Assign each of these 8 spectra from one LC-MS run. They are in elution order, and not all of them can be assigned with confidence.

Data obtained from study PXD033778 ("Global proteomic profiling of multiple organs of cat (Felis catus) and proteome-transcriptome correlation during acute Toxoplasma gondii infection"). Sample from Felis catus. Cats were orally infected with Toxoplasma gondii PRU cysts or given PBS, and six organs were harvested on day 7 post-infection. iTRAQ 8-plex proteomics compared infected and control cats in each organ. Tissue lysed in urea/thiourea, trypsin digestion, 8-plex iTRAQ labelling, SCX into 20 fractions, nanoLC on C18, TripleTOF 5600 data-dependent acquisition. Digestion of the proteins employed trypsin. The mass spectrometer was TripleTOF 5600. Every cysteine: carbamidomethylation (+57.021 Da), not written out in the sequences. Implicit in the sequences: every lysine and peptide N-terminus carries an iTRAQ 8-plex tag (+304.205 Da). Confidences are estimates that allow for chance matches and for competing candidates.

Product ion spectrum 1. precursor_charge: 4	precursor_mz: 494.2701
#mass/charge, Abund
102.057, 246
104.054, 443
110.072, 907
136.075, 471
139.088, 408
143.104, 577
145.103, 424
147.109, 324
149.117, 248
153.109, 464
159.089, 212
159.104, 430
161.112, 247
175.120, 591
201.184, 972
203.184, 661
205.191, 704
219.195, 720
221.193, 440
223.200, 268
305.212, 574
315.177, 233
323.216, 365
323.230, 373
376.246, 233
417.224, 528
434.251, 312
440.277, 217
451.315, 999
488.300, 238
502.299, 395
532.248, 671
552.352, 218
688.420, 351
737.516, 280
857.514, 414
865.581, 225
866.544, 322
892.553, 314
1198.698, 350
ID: RALETQMEEMK (0.35)
Fragment ions:
104.054  immonium M
305.212  tag ion
323.216  b3(2+)
451.315  y1
502.299  b6(2+)
857.514  b5-18

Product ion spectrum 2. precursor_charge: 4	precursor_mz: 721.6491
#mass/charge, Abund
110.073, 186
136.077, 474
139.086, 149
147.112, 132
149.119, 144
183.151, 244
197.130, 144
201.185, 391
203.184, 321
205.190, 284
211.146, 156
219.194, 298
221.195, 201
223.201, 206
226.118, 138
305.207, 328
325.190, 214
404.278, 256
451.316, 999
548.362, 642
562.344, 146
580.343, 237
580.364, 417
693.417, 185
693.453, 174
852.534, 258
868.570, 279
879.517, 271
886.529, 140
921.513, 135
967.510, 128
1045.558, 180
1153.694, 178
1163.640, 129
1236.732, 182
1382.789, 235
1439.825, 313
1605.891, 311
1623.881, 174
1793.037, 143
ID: KDTSITQGPSFAYGELEK (0.99)
Fragment ions:
136.077  immonium Y
451.316  y1
562.344  y2-18
580.364  y2
693.453  y3
852.534  b2
879.517  y5
921.513  b12(2+)
1153.694  b5
1236.732  b6-18
1382.789  b7
1439.825  b8
1605.891  b10-18

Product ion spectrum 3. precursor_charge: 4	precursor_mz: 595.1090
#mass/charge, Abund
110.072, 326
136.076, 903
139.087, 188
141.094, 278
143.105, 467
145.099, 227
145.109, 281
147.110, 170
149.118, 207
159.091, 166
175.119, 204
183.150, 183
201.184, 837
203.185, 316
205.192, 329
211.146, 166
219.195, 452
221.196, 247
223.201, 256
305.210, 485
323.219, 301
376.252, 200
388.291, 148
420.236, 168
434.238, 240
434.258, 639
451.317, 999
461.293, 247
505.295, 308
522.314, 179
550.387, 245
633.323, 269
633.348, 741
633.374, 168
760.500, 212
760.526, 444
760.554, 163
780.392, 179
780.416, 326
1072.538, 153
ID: EAQFYEIKPLVK (0.99)
Fragment ions:
136.076  immonium Y
434.258  b1
451.317  y1
505.295  b2
550.387  y2
633.348  b3
760.526  y4
780.416  b4
1072.538  b6

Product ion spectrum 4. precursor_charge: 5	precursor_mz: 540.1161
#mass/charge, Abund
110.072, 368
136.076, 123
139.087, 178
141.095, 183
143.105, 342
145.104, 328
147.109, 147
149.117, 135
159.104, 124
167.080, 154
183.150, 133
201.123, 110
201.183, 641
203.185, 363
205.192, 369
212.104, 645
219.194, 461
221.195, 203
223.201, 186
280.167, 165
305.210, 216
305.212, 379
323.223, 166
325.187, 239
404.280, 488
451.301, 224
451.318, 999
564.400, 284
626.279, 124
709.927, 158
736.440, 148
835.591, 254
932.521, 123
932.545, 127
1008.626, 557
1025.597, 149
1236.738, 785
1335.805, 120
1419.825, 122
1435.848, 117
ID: VKGDLDVTAPNLEGDLK (0.90)
Fragment ions:
305.212  tag ion
325.187  internal-PNL
404.280  b1
451.318  y1
564.400  y2
626.279  internal-PNLEGD
709.927  b8-18(2+)
1008.626  b4
1236.738  b6
1335.805  b7
1419.825  b8-17

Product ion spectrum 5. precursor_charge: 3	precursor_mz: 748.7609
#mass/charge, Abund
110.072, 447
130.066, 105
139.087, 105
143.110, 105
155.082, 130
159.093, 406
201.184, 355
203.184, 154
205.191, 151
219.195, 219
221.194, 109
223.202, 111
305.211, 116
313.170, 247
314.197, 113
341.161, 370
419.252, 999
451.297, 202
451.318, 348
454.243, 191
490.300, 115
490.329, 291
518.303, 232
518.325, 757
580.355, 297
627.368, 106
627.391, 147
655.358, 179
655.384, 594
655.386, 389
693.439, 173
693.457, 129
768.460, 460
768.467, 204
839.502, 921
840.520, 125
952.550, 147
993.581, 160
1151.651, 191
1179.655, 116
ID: NVHLAPGWLMQLEK (0.99)
Fragment ions:
110.072  immonium H
155.082  internal-PG
159.093  immonium W
305.211  tag ion
341.161  internal-PGW
419.252  b1
451.318  y1
454.243  internal-PGWL
490.329  a2
518.325  b2
580.355  y2
627.391  a3
655.384  b3
693.439  y3
768.467  b4
839.502  b5
952.550  y5
993.581  b7
1179.655  b8

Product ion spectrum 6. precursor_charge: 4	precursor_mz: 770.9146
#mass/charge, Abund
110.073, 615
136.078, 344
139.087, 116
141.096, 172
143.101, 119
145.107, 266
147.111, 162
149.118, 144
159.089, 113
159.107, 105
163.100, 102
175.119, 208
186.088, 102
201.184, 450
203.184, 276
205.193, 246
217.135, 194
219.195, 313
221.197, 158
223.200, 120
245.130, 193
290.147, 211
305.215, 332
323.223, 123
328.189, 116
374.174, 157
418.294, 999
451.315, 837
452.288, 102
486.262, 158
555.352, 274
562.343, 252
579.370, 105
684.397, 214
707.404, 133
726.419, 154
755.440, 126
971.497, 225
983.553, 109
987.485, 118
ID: LHEATDYPWRPPLTPFEFQK (0.90)
Fragment ions:
110.073  immonium H
136.078  immonium Y
159.089  immonium W
418.294  b1
451.315  y1
486.262  b6(2+)
555.352  b2
562.343  y2-17
579.370  y2
684.397  b3
755.440  b4
971.497  b6

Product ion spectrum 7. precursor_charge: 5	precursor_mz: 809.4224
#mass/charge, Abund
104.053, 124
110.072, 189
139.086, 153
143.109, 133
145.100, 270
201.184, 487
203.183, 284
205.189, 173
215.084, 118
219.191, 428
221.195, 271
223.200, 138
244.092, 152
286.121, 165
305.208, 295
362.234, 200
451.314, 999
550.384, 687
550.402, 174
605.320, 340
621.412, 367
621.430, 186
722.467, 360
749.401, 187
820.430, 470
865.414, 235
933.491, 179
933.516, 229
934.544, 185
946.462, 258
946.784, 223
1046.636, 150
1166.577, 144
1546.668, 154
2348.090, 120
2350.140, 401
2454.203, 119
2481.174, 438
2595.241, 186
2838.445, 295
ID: GQDMETEAHQNKLEEMINELAVAMTAVK (0.90)
Fragment ions:
104.053  immonium M
110.072  immonium H
362.234  b1
451.314  y1
550.384  y2
605.320  b3
621.430  y3
722.467  y4
865.414  b5
1166.577  b15-17(2+)

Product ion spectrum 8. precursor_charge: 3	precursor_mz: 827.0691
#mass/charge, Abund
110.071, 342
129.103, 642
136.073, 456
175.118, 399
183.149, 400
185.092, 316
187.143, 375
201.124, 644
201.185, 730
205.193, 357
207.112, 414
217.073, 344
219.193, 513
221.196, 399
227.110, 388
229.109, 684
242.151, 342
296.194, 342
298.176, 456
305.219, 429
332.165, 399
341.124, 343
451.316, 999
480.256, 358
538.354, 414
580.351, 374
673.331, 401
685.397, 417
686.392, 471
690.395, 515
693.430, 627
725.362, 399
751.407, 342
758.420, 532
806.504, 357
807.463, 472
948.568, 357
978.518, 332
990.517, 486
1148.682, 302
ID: no confident match